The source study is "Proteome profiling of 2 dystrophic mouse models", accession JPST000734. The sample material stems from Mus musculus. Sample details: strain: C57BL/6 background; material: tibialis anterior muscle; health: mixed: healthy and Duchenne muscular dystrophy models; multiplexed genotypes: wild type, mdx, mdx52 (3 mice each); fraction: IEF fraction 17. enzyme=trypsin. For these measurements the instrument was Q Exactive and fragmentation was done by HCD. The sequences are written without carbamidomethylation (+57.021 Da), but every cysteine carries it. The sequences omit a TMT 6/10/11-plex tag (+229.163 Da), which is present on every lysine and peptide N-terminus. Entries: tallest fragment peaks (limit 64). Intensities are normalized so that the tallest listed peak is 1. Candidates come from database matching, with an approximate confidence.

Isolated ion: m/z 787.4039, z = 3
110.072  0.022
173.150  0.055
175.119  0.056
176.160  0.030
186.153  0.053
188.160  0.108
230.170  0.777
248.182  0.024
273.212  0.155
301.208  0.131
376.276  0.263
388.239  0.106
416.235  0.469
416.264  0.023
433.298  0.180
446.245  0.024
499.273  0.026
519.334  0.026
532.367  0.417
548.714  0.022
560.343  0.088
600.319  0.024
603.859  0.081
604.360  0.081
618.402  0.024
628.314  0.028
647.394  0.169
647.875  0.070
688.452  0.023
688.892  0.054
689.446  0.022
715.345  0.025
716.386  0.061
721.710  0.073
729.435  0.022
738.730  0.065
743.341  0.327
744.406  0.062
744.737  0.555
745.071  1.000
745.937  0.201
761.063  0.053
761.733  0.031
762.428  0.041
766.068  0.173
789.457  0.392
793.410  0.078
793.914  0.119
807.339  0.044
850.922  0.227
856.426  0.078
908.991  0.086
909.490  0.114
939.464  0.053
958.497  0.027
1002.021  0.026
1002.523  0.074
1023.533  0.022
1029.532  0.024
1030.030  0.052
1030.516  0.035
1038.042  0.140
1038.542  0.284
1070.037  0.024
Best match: ADM[Oxidation]EDLM[Oxidation]SSKDDVGK
Match confidence: 99%
Modifications: oxidation on M3 and oxidation on M7; Formula: C89[13C]12H169N20[15N]3O36S2; Observed mass: 2359.190 Da
Fragment annotation: 230.170 -> tag ion, 273.212 -> a1, 301.208 -> b1, 376.276 -> y1, 388.239 -> a2, 416.235 -> b2, 433.298 -> y2, 499.273 -> b3-64, 532.367 -> y3, 560.343 -> y6^2, 603.859 -> y7^2, 604.360 -> y7^2 13C, 628.314 -> b4-64, 647.394 -> y4, 743.341 -> b5-64, 744.406 -> y5-18, 762.428 -> y5, 766.068 -> prec-64^3, 807.339 -> b5, 856.426 -> b6-64